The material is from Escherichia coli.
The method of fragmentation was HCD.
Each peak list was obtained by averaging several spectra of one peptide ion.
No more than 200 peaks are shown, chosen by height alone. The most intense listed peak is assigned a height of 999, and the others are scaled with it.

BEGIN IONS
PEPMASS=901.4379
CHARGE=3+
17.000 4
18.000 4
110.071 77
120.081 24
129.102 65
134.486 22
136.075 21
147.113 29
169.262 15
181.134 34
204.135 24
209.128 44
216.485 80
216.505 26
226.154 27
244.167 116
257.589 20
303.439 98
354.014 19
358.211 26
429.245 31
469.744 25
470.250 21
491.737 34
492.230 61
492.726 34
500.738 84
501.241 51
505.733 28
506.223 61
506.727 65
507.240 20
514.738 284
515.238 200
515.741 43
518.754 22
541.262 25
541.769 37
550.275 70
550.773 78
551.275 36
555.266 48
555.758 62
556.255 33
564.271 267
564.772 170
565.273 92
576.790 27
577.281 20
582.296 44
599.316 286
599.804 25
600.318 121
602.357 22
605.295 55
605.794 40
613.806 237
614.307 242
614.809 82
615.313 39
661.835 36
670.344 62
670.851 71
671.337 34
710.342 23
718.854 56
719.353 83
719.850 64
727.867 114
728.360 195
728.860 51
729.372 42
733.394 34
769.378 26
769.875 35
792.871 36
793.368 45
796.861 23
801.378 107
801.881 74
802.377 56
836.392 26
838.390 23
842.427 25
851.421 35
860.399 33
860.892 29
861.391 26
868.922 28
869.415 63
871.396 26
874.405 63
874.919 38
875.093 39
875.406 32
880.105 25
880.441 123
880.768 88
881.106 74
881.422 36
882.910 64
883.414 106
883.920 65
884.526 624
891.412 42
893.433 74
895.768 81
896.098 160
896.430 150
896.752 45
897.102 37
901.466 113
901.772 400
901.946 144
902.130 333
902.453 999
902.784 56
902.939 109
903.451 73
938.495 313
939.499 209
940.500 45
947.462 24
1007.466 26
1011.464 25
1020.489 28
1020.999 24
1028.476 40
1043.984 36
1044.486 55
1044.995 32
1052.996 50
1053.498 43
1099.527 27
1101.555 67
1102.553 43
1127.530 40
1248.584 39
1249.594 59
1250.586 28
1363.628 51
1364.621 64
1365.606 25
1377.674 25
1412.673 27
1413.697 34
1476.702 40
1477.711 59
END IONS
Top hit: QSGGRGQYGHVVIDM[Oxidation]YPLEPGSNPK
Confidence in the match: very strong, 99%
Mods: oxidation on M15 | Bond coverage: 14 of 24 | Protein match: Elongation factor G (fusA, P0A6M8) | Species: Escherichia coli | Residues the ladder does not order: Q1-Q7, Y8-G9, P17-L18, P20-S22
Annotation:
| m/z | ion |
|---|---|
| 110.071 | H immonium |
| 129.102 | y1-H2O |
| 136.075 | Y immonium |
| 147.113 | y1 |
| 226.154 | y2-H2O |
| 244.167 | y2 |
| 358.211 | y3 |
| 469.744 | y9 2+ |
| 470.250 | y9 2+ 13C |
| 505.733 | b10-H2O 2+ |
| 506.223 | b10-NH3 2+ |
| 506.727 | b10-NH3 2+ 13C |
| 514.738 | b10 2+ |
| 515.238 | b10 2+ 13C |
| 515.741 | b10 2+ 13C2 |
| 555.266 | b11-H2O 2+ |
| 555.758 | b11-NH3 2+ |
| 556.255 | b11-NH3 2+ 13C |
| 564.271 | b11 2+ |
| 564.772 | b11 2+ 13C |
| 565.273 | b11 2+ 13C2 |
| 582.296 | y6-NH3 |
| 599.316 | y6 |
| 600.318 | y6 13C |
| 605.295 | b12-NH3 2+ |
| 605.794 | b12-NH3 2+ 13C |
| 613.806 | b12 2+ |
| 614.307 | b12 2+ 13C |
| 614.809 | b12 2+ 13C2 |
| 615.313 | b12 2+ 13C3 |
| 661.835 | b13-NH3 2+ |
| 670.344 | b13 2+ |
| 670.851 | b13 2+ 13C |
| 671.337 | b7 |
| 710.342 | y7-H2O |
| 718.854 | b14-H2O 2+ |
| 719.353 | b14-NH3 2+ |
| 719.850 | b14-NH3 2+ 13C |
| 727.867 | b14 2+ |
| 728.360 | y7 |
| 729.372 | y7 13C |
| 792.871 | b15-NH3 2+ |
| 793.368 | b15-NH3 2+ 13C |
| 801.378 | b15 2+ |
| 801.881 | b15 2+ 13C |
| 802.377 | b15 2+ 13C2 |
| 880.105 | precursor-CH4SO 3+ |
| 882.910 | b16 2+ |
| 883.414 | b16 2+ 13C |
| 883.920 | b16 2+ 13C2 |
| 891.412 | b9 |
| 895.768 | precursor-NH3 3+ |
| 896.098 | precursor-NH3 3+ 13C |
| 896.430 | precursor-NH3 3+ 13C2 |
| 896.752 | precursor-NH3 3+ 13C3 |
| 938.495 | y9 |
| 939.499 | y9 13C |
| 940.500 | y9 13C2 |
| 1028.476 | b10 |
| 1043.984 | b19-NH3 2+ |
| 1044.486 | b19-NH3 2+ 13C |
| 1044.995 | b19-NH3 2+ 13C2 |
| 1099.527 | a11 |
| 1101.555 | y10 |
| 1102.553 | y10 13C |
| 1127.530 | b11 |
| 1248.584 | y11 |
| 1249.594 | y11 13C |
| 1250.586 | y11 13C2 |
| 1363.628 | y12 |
| 1364.621 | y12 13C |
| 1365.606 | y12 13C2 |
| 1476.702 | y13 |
| 1477.711 | y13 13C |